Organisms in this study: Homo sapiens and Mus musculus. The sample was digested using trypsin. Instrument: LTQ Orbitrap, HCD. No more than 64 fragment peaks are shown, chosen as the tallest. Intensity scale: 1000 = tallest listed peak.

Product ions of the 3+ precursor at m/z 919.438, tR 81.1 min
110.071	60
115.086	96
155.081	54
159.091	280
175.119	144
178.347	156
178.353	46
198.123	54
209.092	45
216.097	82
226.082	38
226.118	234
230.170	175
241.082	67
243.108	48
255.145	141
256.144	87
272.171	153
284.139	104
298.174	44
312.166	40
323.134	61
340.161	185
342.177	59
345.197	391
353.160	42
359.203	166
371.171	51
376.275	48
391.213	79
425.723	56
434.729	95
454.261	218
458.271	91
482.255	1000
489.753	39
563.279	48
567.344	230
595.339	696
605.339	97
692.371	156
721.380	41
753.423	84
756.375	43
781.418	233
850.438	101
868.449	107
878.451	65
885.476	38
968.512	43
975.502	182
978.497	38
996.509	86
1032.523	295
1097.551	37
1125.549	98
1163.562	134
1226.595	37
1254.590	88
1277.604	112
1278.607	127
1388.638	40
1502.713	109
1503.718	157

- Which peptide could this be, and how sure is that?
  [TMT6plex]-DHIWSQEEPQNMGPWSFVSPR (99%)

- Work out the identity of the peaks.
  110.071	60 imm. H
115.086	96 none
155.081	54 GP internal
159.091	280 imm. W
175.119	144 y1
178.347	156 none
178.353	46 none
198.123	54 PQ-CO internal
209.092	45 none
216.097	82 SQ internal
226.082	38 none
226.118	234 PQ internal
230.170	175 whole tag
241.082	67 none
243.108	48 QN internal
255.145	141 y2-NH3
256.144	87 PW-CO internal
272.171	153 y2
284.139	104 PW internal
298.174	44 b3++
312.166	40 none
323.134	61 none
340.161	185 PQN internal
342.177	59 y3-NH3
345.197	391 b1
353.160	42 PWS-H2O internal
359.203	166 y3
371.171	51 PWS internal
376.275	48 none
391.213	79 b4++
425.723	56 b5-H2O++
434.729	95 b5++
454.261	218 a2
458.271	91 y4
482.255	1000 b2
489.753	39 b6-H2O++
563.279	48 b7++
567.344	230 a3
595.339	696 b3
605.339	97 y5
692.371	156 y6
721.380	41 none
753.423	84 a4
756.375	43 none
781.418	233 b4
850.438	101 b5-H2O
868.449	107 b5
878.451	65 y7
885.476	38 none
968.512	43 a6
975.502	182 y8
978.497	38 b6-H2O
996.509	86 b6
1032.523	295 y9
1097.551	37 a7
1125.549	98 b7
1163.562	134 y10
1226.595	37 a8
1254.590	88 b8
1277.604	112 y11
1278.607	127 y11 isotope
1388.638	40 y12-NH3
1502.713	109 y13
1503.718	157 y13 isotope

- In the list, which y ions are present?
  y1, y2, y3, y4, y5, y6, y7, y8, y9, y10, y11 and y13.

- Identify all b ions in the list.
  b1, b2, b3, b4, b5, b6, b7 and b8.

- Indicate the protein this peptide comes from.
  2-oxoadipate dehydrogenase complex component E1 (DHTKD1, Q96HY7, Homo sapiens), residues 858 to 878.

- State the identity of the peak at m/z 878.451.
  The peak at m/z 878.451 is y7: the last 7 residues (WSFVSPR), charge 1+.